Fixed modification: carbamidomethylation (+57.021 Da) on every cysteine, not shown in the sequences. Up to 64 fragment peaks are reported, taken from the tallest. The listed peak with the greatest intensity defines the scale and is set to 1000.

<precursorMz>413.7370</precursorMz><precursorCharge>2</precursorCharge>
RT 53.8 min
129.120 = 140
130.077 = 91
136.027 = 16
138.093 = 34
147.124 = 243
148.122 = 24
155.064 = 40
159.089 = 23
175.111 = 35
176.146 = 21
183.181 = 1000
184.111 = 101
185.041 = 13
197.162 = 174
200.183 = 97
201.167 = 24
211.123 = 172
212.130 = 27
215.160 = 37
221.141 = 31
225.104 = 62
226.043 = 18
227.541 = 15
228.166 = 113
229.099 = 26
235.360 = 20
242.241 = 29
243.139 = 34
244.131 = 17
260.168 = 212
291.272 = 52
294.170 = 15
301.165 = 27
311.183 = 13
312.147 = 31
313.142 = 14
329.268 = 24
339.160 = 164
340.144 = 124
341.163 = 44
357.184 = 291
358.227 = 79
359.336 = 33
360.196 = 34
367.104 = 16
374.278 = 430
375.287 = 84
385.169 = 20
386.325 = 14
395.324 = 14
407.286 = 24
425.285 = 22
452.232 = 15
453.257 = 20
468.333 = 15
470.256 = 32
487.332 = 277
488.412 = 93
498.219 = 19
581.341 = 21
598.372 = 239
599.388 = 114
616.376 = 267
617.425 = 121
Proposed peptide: (pyro)-QVEINLK
Estimated probability: 98%
Runners-up: -
Modified residues: cyclisation to pyroglutamate on the N-terminus; Formula: C37H63N9O12; Precursor mass error: -0.2 ppm; Matched intensity: 18%; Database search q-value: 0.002; Protein match: Leucine-rich repeat-containing protein 7 (LRRC7, Q96NW7); Residues the ladder does not order: I4-K7
Peak labels:
312.147 a3
340.144 b3
358.227 y6²⁺
487.332 y4
598.372 y5-H2O
616.376 y5

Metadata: Material from Homo sapiens was analysed. Experimental condition: strain: HEK293T; material: cells; treatment: biotin; extract: streptavidin pull-down of biotinylated proteins. Proteins were proteolysed with trypsin. Spectra were acquired by HCD fragmentation; the instrument was Orbitrap Fusion.